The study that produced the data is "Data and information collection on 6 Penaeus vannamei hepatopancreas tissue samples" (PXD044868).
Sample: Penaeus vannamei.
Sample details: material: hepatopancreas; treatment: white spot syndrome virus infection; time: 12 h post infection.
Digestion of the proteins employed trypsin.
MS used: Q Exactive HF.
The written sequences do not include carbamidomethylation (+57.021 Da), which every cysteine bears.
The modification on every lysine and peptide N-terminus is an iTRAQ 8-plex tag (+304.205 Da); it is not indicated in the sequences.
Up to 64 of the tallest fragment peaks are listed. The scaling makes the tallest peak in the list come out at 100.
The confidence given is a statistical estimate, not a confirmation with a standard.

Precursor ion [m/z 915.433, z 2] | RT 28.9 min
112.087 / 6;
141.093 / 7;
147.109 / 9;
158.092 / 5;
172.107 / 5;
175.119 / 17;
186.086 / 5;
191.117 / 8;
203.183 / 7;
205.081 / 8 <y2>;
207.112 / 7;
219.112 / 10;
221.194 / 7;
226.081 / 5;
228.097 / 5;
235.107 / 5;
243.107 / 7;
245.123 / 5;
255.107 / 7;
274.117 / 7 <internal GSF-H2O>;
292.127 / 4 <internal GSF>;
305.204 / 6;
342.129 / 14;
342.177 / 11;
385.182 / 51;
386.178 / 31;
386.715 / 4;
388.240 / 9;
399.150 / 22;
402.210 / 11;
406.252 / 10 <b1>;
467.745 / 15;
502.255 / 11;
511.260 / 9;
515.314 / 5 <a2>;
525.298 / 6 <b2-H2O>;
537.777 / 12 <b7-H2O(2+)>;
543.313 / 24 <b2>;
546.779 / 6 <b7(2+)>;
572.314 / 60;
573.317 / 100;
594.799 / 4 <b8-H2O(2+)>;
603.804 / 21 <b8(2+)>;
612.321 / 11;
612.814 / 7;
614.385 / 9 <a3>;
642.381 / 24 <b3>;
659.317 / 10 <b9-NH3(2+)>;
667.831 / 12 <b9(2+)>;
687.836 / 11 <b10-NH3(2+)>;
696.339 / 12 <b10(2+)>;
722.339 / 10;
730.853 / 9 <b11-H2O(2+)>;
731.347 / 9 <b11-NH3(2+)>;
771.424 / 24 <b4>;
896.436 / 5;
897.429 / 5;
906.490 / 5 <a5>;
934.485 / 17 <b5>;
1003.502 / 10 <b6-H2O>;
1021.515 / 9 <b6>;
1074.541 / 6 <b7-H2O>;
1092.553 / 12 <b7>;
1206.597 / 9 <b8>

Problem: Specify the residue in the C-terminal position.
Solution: The residue is aspartate (D).

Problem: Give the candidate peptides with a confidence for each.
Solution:
#1 THVEYSANQGSFAD 99%

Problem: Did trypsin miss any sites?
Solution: Count: 0.

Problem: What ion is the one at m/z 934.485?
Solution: The ion b5 gives the peak at m/z 934.485; it corresponds to the first 5 residues (THVEY), charge 1+.

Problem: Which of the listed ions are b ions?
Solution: b1, b2, b3, b4, b5, b6, b7, b8, b9 and b10.

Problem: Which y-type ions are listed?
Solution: y2.